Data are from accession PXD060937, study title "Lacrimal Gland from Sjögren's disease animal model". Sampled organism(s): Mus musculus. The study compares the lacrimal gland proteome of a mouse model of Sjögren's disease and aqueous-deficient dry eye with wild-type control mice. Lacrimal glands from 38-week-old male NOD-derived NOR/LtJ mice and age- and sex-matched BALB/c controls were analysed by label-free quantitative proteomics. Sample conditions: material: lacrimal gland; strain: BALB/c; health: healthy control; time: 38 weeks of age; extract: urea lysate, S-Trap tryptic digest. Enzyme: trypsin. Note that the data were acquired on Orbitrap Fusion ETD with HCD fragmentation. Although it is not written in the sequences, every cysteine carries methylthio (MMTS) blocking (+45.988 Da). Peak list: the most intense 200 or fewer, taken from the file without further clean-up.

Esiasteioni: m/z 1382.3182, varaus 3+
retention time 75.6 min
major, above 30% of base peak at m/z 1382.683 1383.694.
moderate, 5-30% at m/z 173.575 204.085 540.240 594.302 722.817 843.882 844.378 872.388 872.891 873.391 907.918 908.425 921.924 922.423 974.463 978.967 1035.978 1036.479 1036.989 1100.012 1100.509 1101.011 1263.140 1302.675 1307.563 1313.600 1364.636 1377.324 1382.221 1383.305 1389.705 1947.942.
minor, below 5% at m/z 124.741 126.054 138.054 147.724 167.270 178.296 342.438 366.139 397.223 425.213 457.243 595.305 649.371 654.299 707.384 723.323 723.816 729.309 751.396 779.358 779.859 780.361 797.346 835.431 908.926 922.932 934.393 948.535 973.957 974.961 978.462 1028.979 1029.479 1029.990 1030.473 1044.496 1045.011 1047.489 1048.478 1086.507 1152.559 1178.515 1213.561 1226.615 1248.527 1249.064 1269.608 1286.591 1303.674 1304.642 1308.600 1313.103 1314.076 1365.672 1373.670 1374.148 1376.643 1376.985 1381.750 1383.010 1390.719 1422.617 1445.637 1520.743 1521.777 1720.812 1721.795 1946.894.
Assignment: STVHDQEHIMEHLEGVIDQPEAEMSPQELQLHYFK
Reliability: 99%
Other possibilities: none
Mods: none | Chemical formula: C181H274N48O60S2 | Calculated mass: 4143.9306 Da | Precursor mass error: +0.5 ppm | Backbone bonds with an ion: 25 of 34 | Measured neutral mass: 4143.933 Da
Explained peaks:
mz,ion
1035.978,b18++
922.423,b16++ isotope
872.891,b15++ isotope
1100.012,b19++
921.924,b16++
1100.509,b19++ isotope
1036.479,b18++ isotope
1302.675,y10+
872.388,b15++
1101.011,b19++ 2nd isotope
873.391,b15++ 2nd isotope
844.378,b14++ isotope
978.967,b17++ isotope
843.882,b14++
1313.600,b23++ isotope
594.302,y4+
1036.989,b18++ 2nd isotope
1389.705,y11+
1307.563,b11+
974.463,y16++ isotope
540.240,b5+
722.817,b12++
1377.324,precursor-NH3+++ 2nd isotope
934.393,b8+
1946.894,y16+
1303.674,y10+ isotope
779.859,b13++ isotope
1376.643,precursor-NH3+++
723.323,b12++ isotope
978.462,b17++
1313.103,b23++
973.957,y16++
797.346,b7+
1520.743,y12+
1047.489,b9+
457.243,y3+
1029.479,b9-H2O+
779.358,b13++
835.431,y6+
1178.515,b10+
1376.985,precursor-NH3+++ isotope
1086.507,y18-H2O++
1390.719,y11+ isotope
707.384,y5+
425.213,b4+
1720.812,y14+
974.961,y16++ 2nd isotope
922.932,b16++ 2nd isotope
595.305,y4+ isotope
780.361,b13++ 2nd isotope
1028.979,y17-H2O++
948.535,y7+
1286.591,y32+++
654.299,b11++
1030.473,b9-H2O+ isotope